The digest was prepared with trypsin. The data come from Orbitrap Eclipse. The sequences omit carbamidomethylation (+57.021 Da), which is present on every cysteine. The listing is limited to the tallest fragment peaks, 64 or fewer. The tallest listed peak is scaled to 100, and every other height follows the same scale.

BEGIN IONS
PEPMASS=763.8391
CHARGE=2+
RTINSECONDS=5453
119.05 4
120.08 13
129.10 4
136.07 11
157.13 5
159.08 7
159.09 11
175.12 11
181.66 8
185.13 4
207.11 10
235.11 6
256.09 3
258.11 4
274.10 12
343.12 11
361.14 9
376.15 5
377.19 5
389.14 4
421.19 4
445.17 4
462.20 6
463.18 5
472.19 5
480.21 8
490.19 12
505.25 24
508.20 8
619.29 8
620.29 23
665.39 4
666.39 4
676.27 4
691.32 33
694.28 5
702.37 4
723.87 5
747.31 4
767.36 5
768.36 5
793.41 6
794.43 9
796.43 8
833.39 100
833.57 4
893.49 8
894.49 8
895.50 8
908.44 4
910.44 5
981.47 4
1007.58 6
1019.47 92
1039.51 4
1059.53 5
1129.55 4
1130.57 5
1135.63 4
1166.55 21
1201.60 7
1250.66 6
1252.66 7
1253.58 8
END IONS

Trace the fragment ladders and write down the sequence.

The neutral mass calculated from the precursor m/z 763.8391 and charge 2+ is 1525.664 Da.

Starting from water plus a proton (19.018), the y series reads from the C-terminus:
y1 175.12: +156.10 = R
y3 377.19: +202.07 = a gap that may be A + M, or D + S (this step gives no order)
y4 505.25: +128.06 = Q
y5 620.29: +115.04 = D
y6 691.32: +71.03 = A
y8 833.39: +142.07 = a gap consistent with A + A
y9 1019.47: +186.08 = W
y10 1166.55: +147.08 = F
y11 1253.58: +87.03 = S
Gap between the last y ion and the whole peptide (MH+): 273.09 = unidentified residues

b ladder, read from the N-terminal end, beginning with a proton (1.007):
b2 159.08: +158.07 = a gap that may be A + S, or G + T (this step gives no order)
b3 274.10: +115.02 = D
b4 361.14: +87.04 = S
b5 508.20: +147.06 = F
b6 694.28: +186.08 = W

Reading, N- to C-terminus: [gap 158.07]DSFW[gap 142.07]ADQ[gap 202.07]R (unresolved stretches are given as masses).

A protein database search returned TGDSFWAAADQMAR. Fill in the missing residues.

- TG: calculated 158.069, observed 158.07
- AA: calculated 142.074, observed 142.07
- MA: calculated 202.078, observed 202.07
Whole peptide: calculated 1525.662 Da, measured 1525.664.

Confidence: 99%
Peak annotations: 833.39 = y_8; 1019.47 = y_9; 691.32 = y_6; 505.25 = y_4; 620.29 = y_5; 1166.55 = y_10; 120.08 = F immonium; 490.19 = b_5-H2O; 274.10 = b_3; 175.12 = y_1; 159.09 = W immonium; 343.12 = b_4-H2O; 207.11 = int SF-CO; 361.14 = b_4; 508.20 = b_5; 1253.58 = y_11; 480.21 = a_5; 159.08 = b_2; 235.11 = int SF; 694.28 = b_6; 377.19 = y_3; 421.19 = int SFW; 747.31 = b_7-H2O; 676.27 = b_6-H2O; 258.11 = int AAD; 256.09 = b_3-H2O